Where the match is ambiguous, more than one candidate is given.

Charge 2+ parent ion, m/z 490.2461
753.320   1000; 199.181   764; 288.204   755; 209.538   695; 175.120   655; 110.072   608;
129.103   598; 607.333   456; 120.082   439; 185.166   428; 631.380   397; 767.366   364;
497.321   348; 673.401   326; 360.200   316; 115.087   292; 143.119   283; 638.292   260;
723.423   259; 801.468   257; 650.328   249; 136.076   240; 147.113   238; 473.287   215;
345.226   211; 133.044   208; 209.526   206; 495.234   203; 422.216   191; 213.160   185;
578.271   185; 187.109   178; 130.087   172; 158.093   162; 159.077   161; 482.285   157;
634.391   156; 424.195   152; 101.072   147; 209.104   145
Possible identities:
#1 LIDYDGQR (prob. 95%)
Mods: none; Elemental formula: C42H66N12O15; Mass error: +0.6 ppm; Backbone bonds with an ion: 4 of 7; Order taken from the database: Y4-D5, G6-Q7
Identified fragments: 175.12 [y(1)], 360.20 [y(3)], 638.29 [y(5)], 753.32 [y(6)], 158.09 [y(1)-NH3], 199.18 [a(2)], 101.07 [immonium Q], 136.08 [immonium Y]

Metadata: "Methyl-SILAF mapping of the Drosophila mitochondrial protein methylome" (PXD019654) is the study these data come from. Sample source (organism): Drosophila melanogaster. The peptides result from digestion with trypsin. Method used for fragmentation: HCD.